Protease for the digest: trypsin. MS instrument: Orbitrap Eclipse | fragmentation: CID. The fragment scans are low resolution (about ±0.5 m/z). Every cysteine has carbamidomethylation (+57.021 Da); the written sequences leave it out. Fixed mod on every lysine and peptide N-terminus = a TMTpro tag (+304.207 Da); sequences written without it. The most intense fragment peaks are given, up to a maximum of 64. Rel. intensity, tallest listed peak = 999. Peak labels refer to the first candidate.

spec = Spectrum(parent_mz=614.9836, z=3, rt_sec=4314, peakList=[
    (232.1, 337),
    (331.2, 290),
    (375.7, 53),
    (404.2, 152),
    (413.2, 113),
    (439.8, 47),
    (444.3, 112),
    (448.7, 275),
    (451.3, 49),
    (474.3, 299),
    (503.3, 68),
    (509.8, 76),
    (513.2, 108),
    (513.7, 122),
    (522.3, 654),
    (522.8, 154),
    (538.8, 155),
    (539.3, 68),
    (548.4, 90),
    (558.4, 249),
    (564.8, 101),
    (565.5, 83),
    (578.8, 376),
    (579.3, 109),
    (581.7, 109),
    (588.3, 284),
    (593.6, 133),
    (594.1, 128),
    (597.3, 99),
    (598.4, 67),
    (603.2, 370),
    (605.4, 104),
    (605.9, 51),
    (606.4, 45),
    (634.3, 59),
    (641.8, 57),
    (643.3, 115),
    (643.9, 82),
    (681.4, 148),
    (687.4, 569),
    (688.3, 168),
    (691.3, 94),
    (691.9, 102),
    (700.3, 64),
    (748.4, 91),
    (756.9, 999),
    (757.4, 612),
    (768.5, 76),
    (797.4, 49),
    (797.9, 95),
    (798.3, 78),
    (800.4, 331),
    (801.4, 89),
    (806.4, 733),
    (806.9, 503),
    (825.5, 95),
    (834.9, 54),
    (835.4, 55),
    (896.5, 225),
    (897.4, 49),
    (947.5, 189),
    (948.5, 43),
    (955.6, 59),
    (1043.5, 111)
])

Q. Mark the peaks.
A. 232.1 [y2], 331.2 [y3], 444.3 [y4], 558.4 [y5], 687.4 [y6], 800.4 [y7], 947.5 [y8], 474.3 [y8++], 509.8 [y9++], 538.8 [y10++], 581.7 [y11++], 681.4 [b3], 768.5 [b4], 825.5 [b5], 896.5 [b6], 1043.5 [b7], 522.3 [b7++], 578.8 [b8++], 643.3 [b9++], 700.3 [b10++], 756.9 [b11++], 806.4 [b12++], 834.9 [b13++], 513.2 [b7-H2O++], 634.3 [b9-H2O++], 691.3 [b10-H2O++], 539.3 [a2], 688.3 [y6 M+1], 801.4 [y7 M+1], 897.4 [b6 M+1], 948.5 [y8 M+1]

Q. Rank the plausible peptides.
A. {"DFNSGAM[+15.9949]IENIVGR": 0.99}

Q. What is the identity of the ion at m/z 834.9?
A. Identity of m/z 834.9: b13++ - the first 13 residues (DFNSGAMIENIVG), charge 2+.

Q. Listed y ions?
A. y2, y3, y4, y5, y6, y7, y8, y9, y10 and y11.

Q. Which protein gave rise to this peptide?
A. AAA ATPase forming ring-shaped complexes (arc, A0A291Q4L0), residues 490 to 503.